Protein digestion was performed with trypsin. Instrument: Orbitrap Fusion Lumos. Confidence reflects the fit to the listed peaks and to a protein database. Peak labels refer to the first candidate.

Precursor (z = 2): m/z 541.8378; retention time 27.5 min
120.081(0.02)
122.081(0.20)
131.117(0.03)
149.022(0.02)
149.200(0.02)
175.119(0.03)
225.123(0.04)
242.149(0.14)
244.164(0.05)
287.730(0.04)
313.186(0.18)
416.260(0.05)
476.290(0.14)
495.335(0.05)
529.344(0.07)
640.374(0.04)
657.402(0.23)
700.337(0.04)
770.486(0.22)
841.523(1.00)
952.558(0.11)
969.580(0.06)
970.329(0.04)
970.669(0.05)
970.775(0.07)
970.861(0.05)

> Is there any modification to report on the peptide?
No modification to report.

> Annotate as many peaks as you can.
y1 175.119; y3 416.260; y4 529.344; y5 657.402; y6 770.486; y7 841.523; y8 969.580; b2 242.149; b3 313.186; y5-17 640.374; y8-17 952.558; b2-17 225.123

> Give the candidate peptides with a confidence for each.
IQAIQLLQR
Probability correct: 99%
Next best: none